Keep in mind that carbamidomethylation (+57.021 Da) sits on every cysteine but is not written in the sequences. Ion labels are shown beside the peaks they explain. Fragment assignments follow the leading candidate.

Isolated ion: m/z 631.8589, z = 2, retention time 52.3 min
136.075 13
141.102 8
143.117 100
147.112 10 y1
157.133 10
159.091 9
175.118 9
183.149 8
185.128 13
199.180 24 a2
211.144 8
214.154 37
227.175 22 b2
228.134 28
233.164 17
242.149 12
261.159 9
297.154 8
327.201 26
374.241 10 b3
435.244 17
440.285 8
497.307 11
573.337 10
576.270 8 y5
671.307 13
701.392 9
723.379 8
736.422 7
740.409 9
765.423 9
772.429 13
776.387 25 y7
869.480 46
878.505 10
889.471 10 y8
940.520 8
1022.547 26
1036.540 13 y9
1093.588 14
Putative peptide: ILFISINNNSK
Chance of being right: 99%
Calculated monoisotopic mass: 1261.7030 Da
Precursor mass error: +0.2 ppm
Explained intensity: 19%
Cleavages seen: 5 of 10
Protein's organism: Phaeodactylum tricornutum
Neutral mass: 1261.703 Da
Residues whose order the peaks leave open: S5-I6, N7-S10

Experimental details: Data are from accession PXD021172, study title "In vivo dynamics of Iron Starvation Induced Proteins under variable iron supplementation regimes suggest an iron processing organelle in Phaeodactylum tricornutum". The sample originates from Phaeodactylum tricornutum. The sample: material: cells. The protease used was trypsin. Tandem mass spectra were obtained on Q Exactive Plus.